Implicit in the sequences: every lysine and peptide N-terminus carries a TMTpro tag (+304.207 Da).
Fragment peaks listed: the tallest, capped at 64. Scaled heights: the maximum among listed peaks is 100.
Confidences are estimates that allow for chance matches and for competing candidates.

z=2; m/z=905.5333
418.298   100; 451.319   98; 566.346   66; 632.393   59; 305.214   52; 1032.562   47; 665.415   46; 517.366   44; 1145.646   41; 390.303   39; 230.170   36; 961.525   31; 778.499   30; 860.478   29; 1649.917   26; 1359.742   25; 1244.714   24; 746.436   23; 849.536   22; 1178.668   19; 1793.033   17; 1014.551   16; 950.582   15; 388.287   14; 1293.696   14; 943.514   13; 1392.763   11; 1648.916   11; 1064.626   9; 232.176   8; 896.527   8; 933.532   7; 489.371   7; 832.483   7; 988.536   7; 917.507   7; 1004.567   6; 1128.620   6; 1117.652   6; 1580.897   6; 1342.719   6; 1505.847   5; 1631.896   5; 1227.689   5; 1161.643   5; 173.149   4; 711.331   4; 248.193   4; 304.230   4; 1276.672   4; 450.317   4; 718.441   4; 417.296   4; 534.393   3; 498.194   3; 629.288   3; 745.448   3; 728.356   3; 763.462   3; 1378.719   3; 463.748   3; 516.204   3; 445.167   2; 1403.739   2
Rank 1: LVDNNTALVDK
Est. probability: 99%
Chemical formula: C67[13C]14H138N16[15N]4O25 | Cleavages seen: 10 of 10 | Organism: Mus musculus | Precursor neutral mass: 1809.052 Da
Peaks accounted for:
418.298   100 (b_1); 451.319   98 (y_1); 566.346   66 (y_2); 632.393   59 (b_3); 305.214   52 (whole tag); 1032.562   47 (b_7); 665.415   46 (y_3); 517.366   44 (b_2); 1145.646   41 (b_8); 390.303   39 (a_1); 230.170   36 (unassigned); 961.525   31 (b_6); 778.499   30 (y_4); 860.478   29 (b_5); 1649.917   26 (unassigned); 1359.742   25 (b_10); 1244.714   24 (b_9); 746.436   23 (b_4); 849.536   22 (y_5); 1178.668   19 (y_8); 1793.033   17 (unassigned); 1014.551   16 (b_7-18); 950.582   15 (y_6); 388.287   14 (unassigned); 1293.696   14 (y_9); 943.514   13 (b_6-18); 1392.763   11 (y_10); 1648.916   11 (unassigned); 1064.626   9 (y_7); 232.176   8 (unassigned); 896.527   8 (precursor-18^2); 933.532   7 (a_6); 489.371   7 (a_2); 832.483   7 (a_5); 988.536   7 (unassigned); 917.507   7 (unassigned); 1004.567   6 (a_7); 1128.620   6 (b_8-17); 1117.652   6 (a_8); 1580.897   6 (unassigned); 1342.719   6 (b_10-17); 1505.847   5 (unassigned); 1631.896   5 (unassigned); 1227.689   5 (b_9-17); 1161.643   5 (y_8-17); 173.149   4 (unassigned); 711.331   4 (unassigned); 248.193   4 (unassigned); 304.230   4 (unassigned); 1276.672   4 (y_9-17); 450.317   4 (unassigned); 718.441   4 (a_4); 417.296   4 (unassigned); 534.393   3 (unassigned); 498.194   3 (unassigned); 629.288   3 (unassigned); 745.448   3 (unassigned); 728.356   3 (unassigned); 763.462   3 (unassigned); 1378.719   3 (unassigned); 463.748   3 (unassigned); 516.204   3 (unassigned); 445.167   2 (DNNT internal); 1403.739   2 (unassigned)

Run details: The sample under study is from Mus musculus. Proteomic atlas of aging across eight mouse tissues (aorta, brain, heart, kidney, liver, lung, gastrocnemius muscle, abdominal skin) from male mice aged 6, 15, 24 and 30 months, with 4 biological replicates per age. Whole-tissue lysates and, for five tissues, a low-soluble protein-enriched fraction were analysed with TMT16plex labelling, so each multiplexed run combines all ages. Recorded for this sample: strain: C57BL/6J; genotype: wild type; mixed in run: ages 6, 15, 24 and 30 months. enzyme=trypsin. Instrument = Orbitrap Fusion Lumos.